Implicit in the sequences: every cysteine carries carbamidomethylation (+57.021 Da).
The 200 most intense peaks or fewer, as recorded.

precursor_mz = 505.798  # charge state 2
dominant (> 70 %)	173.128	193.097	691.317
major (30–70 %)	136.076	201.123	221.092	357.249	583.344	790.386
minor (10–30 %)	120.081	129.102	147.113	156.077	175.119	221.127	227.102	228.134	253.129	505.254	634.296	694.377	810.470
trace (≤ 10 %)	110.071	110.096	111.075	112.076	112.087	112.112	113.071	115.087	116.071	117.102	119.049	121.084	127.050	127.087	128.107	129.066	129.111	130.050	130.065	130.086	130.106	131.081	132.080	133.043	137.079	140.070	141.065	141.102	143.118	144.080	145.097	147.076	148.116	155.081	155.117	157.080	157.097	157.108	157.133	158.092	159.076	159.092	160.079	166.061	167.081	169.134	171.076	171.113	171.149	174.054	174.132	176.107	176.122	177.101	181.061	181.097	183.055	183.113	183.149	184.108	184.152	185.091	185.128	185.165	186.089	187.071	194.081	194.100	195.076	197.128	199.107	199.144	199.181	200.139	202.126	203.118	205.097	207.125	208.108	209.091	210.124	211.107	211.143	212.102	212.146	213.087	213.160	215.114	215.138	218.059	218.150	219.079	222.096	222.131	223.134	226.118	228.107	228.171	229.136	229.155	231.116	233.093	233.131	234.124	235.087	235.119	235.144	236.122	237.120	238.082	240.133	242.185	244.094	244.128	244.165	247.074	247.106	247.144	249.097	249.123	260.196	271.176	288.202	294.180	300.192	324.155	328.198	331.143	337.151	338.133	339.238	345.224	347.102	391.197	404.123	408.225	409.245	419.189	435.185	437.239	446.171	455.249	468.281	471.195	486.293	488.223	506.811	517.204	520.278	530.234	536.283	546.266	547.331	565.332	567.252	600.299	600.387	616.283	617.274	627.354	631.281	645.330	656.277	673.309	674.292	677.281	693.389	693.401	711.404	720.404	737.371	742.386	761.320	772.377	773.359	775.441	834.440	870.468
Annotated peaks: y1 = 147.11, y2 = 260.20, y3 = 357.25, y4 = 486.29, y5 = 583.34, y6 = 711.40, y7 = 810.47, b2 = 201.12, b3 = 300.19, y1-H2O = 129.10, y1-NH3 = 130.09, y2-H2O = 242.19, y3-H2O = 339.24, y4-H2O = 468.28, y5-H2O = 565.33, y6-H2O = 693.39, y6-NH3 = 694.38, b2-H2O = 183.11, a2 = 173.13, int PEP = 324.16, int PEPL = 437.24, y1 isotope = 148.12, a2 isotope = 174.13, b2 isotope = 202.13
Best match: TVVQPEPLK
Estimated confidence: 0.99
PTMs: none
Chemical formula: C46H79N11O14
Theoretical neutral mass: 1009.5808 Da
Intensity explained: 31%
Bonds covered: 7 of 8
Neutral mass: 1009.581 Da

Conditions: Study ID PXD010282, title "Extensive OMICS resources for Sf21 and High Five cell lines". The study's record names Spodoptera frugiperda and Trichoplusia ni. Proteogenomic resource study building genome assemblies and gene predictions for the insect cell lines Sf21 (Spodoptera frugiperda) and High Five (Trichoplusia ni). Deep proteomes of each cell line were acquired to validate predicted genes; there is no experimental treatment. Recorded for this sample: strain: Sf21; material: cells; extract: tryptic peptides, high pH reversed-phase prefractionated; method: MaxQuant Andromeda peak list, HCD FTMS. Digestion: trypsin. Fragments with a clear isotope pattern were recalculated as singly charged ions.